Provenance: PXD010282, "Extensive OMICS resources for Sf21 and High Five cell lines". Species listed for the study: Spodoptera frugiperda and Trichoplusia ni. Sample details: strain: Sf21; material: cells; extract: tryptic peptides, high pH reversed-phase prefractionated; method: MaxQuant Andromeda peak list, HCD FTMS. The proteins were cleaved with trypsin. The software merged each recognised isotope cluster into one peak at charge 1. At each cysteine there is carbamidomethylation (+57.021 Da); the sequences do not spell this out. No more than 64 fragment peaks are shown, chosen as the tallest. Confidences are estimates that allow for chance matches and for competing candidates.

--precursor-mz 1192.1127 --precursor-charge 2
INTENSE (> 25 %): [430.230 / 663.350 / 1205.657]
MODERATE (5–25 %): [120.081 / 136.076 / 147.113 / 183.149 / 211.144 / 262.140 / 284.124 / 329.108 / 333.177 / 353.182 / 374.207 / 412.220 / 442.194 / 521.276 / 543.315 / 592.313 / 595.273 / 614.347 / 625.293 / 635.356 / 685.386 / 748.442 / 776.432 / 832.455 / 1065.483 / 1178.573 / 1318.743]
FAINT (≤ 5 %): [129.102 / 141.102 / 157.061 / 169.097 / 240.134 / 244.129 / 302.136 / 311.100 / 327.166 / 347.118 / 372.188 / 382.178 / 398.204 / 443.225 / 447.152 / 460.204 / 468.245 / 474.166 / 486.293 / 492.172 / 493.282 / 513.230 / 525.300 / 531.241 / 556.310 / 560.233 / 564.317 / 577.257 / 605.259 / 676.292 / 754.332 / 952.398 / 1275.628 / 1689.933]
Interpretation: YN[Deamidated]SGSLASGNLLPLYFAALPADK
Match probability: 95%
Close rivals: none in contention
Mods: deamidation on N2
Precursor mass error: +0.0 ppm
Matched intensity: 75%
Precursor neutral mass: 2382.211 Da
Marked peaks:
- y1, 147.113
- y2, 262.140
- y3, 333.177
- y4, 430.230
- y5, 543.315
- y6, 614.347
- y7, 685.386
- y8, 832.455
- y11, 1205.657
- y12, 1318.743
- y16, 1689.933
- b10, 952.398
- b11, 1065.483
- b12, 1178.573
- b13, 1275.628
- y1-H2O, 129.102
- y2-H2O, 244.129
- y4-H2O, 412.220
- y5-H2O, 525.300
- b5-H2O, 492.172
- b6-H2O, 605.259
- b7-H2O, 676.292
- internal-PA-CO, 141.102
- internal-PA, 169.097
- internal-LP-CO, 183.149
- internal-LP, 211.144
- internal-PAD, 284.124
- internal-N[Deamidated]SGS, 347.118
- internal-SGNL, 372.188
- internal-PLY, 374.207
- internal-YFA, 382.178
- internal-PLYF, 521.276
- internal-PLYFA, 592.313
- internal-PLYFAA, 663.350
- imm(F), 120.081
- imm(Y), 136.076